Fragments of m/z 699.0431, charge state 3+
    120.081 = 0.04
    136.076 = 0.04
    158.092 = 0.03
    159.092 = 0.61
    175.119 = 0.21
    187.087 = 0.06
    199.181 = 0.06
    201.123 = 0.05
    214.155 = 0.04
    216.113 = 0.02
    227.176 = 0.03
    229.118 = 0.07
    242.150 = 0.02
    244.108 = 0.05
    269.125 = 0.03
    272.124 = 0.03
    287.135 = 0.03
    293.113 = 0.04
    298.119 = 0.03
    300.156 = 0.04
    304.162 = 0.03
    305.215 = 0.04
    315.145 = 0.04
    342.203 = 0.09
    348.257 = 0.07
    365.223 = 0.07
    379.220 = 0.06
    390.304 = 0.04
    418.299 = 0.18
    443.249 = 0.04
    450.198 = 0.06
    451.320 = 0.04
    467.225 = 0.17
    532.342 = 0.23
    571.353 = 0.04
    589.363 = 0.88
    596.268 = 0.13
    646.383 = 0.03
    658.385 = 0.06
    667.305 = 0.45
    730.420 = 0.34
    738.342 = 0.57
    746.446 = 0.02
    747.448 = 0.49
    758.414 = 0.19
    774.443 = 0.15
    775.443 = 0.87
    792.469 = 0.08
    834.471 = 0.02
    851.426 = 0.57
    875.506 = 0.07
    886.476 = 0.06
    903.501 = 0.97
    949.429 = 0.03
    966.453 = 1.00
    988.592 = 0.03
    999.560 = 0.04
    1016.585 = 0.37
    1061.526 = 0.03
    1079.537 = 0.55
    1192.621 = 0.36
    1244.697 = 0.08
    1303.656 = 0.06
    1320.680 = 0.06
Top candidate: [+304.2071]-LNGWQLIDLAAEYER
P(correct): 99%
Modifications: a TMTpro tag on the N-terminus | Formula: C89[13C]7H148N22[15N]2O28 | Monoisotopic mass: 2094.1070 Da | Precursor error: +0.2 ppm | Explained intensity: 90% | Cleavages seen: 14 of 14 | Measured neutral mass: 2094.107 Da
Peak identities:
136.076,imm. Y
158.092,y1-17
159.092,imm. W
175.119,y1
199.181,int. LI-28
201.123,int. ID-28
214.155,int. QL-28
216.113,int. GW-28
227.176,int. LI
229.118,int. ID
242.150,int. QL
244.108,int. GW
272.124,int. AAE
287.135,y2-17
293.113,int. EY
300.156,int. DLA
304.162,y2
305.215,cleaved tag
315.145,int. WQ
342.203,int. LID
390.304,a1
418.299,b1
450.198,y3-17
467.225,y3
532.342,b2
571.353,b3-18
589.363,b3
596.268,y4
667.305,y5
738.342,y6
747.448,a4
758.414,b4-17
775.443,b4
851.426,y7
875.506,a5
886.476,b5-17
903.501,b5
949.429,y8-17
966.453,y8
988.592,a6
999.560,b6-17
1016.585,b6
1061.526,y9-18
1079.537,y9
1192.621,y10
1244.697,b8
1303.656,y11-17
1320.680,y11

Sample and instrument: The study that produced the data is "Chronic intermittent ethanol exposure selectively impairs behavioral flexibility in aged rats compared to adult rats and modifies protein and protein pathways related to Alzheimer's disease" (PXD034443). The origin of the sample is Rattus norvegicus. The sample: material: hippocampus; time: aged (70 weeks old at start); tmt mix: ethanol gavage and water gavage rats; fraction: 7. Digest: trypsin. Acquisition was done on Q Exactive HF.